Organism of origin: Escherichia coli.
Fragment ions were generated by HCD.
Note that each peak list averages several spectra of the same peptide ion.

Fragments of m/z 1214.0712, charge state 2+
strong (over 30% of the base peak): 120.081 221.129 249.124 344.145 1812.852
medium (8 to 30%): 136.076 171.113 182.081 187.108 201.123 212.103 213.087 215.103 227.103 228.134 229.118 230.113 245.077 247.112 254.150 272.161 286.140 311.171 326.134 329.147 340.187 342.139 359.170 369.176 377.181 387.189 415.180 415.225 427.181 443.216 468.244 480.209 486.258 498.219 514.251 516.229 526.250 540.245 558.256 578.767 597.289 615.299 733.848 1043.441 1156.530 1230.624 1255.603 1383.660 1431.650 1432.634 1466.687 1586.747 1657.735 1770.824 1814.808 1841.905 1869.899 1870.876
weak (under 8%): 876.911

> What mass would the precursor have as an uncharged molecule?
The m/z less the proton mass (1.00728), all multiplied by 2, is 2426.128 Da.

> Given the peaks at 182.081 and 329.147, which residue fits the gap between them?
Peak-to-peak difference 147.066; matches phenylalanine (F), residue mass 147.068.

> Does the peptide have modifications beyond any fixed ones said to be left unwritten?
No, there is none to report.

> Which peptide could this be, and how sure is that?
1. VEDVATPEGFDRDPELVQTFY (prob. 99%)

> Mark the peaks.
120.081: immonium F; 136.076: immonium Y; 171.113: int VA; 182.081: y1; 187.108: int DV-CO; 201.123: a2; 212.103: int QT-H2O; 213.087: int DP; 215.103: int DV; 221.129: int TF-CO; 227.103: int PE; 228.134: int VQ; 229.118: b2; 230.113: int QT; 245.077: int ED; 249.124: int TF; 254.150: int VAT-H2O; 272.161: int VAT; 286.140: int DVA; 326.134: b3-H2O; 329.147: y2; 340.187: int PEL; 344.145: b3; 359.170: int QTF-H2O; 377.181: int QTF; 387.189: int DVAT; 415.180: int EDVA; 415.225: a4; 443.216: b4; 486.258: a5; 514.251: b5; 540.245: y4-H2O; 558.256: y4; 597.289: b6-H2O; 615.299: b6; 876.911: b16-H2O 2+; 1431.650: b13; 1432.634: b13 M+1; 1586.747: y13; 1657.735: b15; 1770.824: b16; 1812.852: y15; 1841.905: a17; 1869.899: b17; 1870.876: b17 M+1

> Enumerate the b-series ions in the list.
b2, b3, b4, b5, b6, b13, b15, b16 and b17.